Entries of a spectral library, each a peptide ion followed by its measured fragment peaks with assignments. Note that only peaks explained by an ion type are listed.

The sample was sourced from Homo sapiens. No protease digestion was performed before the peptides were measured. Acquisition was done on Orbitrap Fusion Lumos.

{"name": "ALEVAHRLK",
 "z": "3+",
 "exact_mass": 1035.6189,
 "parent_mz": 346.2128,
 "peakList": [[110.071,16,"immonium H"],[129.102,93,"y1-H2O"],[130.086,33,"y1-NH3"],[147.112,27,"y1"],[157.133,62,"a2"],[312.700,30,"y5++"],[416.297,21,"y3"],[426.754,12,"y7++"],[437.212,19,"internal EVAH"],[553.356,100,"y4"],[624.394,99,"y5"],[723.460,33,"y6"],[834.491,57,"y7-H2O"],[852.511,14,"y7"]]}
Estimated probability: 99%

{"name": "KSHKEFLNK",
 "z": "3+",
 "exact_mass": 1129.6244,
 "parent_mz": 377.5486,
 "peakList": [[110.071,21,"immonium H"],[120.081,11,"immonium F"],[129.102,100,"y1-H2O"],[130.086,20,"y1-NH3"],[131.081,4,"y2++"],[147.113,24,"y1"],[232.634,6,"b4-NH3++"],[244.128,5,"y2-NH3"],[261.155,15,"y2"],[297.154,6,"b5-NH3++"],[353.192,10,"b3"],[374.238,10,"y3"],[427.231,3,"b7-NH3++"],[482.235,7,"internal SHKE"],[521.307,7,"y4"],[650.351,8,"y5"],[778.446,7,"y6"],[915.504,8,"y7"],[1002.527,21,"y8"]]}
Estimated probability: 99%